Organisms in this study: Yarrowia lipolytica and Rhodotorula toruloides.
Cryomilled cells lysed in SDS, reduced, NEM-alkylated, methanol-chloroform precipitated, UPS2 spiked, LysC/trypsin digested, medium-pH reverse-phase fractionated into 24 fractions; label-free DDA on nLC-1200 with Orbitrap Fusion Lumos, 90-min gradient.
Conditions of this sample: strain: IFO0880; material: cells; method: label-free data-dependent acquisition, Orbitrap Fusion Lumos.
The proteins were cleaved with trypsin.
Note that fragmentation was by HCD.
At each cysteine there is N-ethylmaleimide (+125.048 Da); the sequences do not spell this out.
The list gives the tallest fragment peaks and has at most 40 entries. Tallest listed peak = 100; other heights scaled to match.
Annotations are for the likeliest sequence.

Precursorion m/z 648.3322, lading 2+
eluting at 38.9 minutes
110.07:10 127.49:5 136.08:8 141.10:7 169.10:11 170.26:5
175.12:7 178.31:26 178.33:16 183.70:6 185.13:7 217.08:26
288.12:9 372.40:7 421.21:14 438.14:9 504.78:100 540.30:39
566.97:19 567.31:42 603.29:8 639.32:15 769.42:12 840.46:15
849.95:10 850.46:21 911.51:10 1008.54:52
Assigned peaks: [(110.07, "imm(H)"), (141.10, "int(AP-CO)"), (169.10, "int(AP)"), (217.08, "b2"), (288.12, "b3"), (504.78, "y10^2"), (540.30, "y11^2"), (769.42, "y7"), (840.46, "y8"), (911.51, "y9"), (1008.54, "y10")]
Rank 1: TDAPAADVLSHAK
Chance of being right: 90%
Modifications: none | Calculated mass: 1294.6517 Da | Error: -1.5 ppm | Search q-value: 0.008 | Neutral mass: 1294.650 Da | Order not shown by the fragments: T1-D2, D7-K13